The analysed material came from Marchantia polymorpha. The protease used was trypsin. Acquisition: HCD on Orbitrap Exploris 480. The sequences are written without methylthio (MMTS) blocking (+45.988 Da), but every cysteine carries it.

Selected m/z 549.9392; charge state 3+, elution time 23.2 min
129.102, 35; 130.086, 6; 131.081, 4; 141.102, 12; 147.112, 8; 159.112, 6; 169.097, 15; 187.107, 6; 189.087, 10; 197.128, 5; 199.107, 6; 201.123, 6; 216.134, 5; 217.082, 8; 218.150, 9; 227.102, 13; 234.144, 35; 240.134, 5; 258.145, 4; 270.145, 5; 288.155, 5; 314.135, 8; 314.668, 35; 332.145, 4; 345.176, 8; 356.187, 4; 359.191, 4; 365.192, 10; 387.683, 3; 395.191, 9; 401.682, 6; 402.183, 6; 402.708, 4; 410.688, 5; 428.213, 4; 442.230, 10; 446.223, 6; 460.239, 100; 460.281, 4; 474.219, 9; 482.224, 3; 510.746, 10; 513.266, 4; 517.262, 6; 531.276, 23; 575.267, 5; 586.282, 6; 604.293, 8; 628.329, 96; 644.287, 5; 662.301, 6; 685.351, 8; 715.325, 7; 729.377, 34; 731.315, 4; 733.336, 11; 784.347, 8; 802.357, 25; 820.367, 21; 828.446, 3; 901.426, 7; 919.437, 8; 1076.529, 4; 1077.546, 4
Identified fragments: 147.112: y1 +K | 234.144: y2 +S | 460.239: y4 +PE | 531.276: y5 +A | 628.329: y6 +P | 314.668: y6++ | 729.377: y7 +T | 365.192: y7++ | 828.446: y8 +V | 217.082: b2 +SE | 345.176: b3 +K | 474.219: b4 +E | 575.267: b5 +T | 662.301: b6 +S | 733.336: b7 +A | 820.367: b8 +S | 410.688: b8++ | 919.437: b9 +V | 510.746: b10++ +T | 129.102: y1-H2O | 130.086: y1-NH3 | 216.134: y2-H2O | 442.230: y4-H2O | 513.266: y5-H2O | 356.187: y7-H2O++ | 644.287: b6-H2O | 715.325: b7-H2O | 802.357: b8-H2O | 401.682: b8-H2O++ | 901.426: b9-H2O | 586.282: b12-NH3++ | 189.087: a2 | 446.223: a4 | 141.102: int. PA-CO | 159.112: int. SV-CO | 169.097: int. PA | 187.107: int. SV | 199.107: int. TP | 201.123: int. VT | 227.102: int. PE | 240.134: int. EK-H2O | 258.145: int. EK | 270.145: int. TPA | 288.155: int. SVT | 314.135: int. PES | 359.191: int. KET | 395.191: int. PAPE | 482.224: int. PAPES | 402.183: b8-H2O++ M+1
Possible peptides:
1. SEKETSASVTPAPESK | 0.99
Modified residues: none | Molecular formula: C68H114N18O29 | Monoisotopic mass: 1646.7999 Da | Precursor mass error: -2.5 ppm | Explained intensity: 90% | Cleavages seen: 13 of 15 | Order not shown by the fragments: S1-E2, P13-E14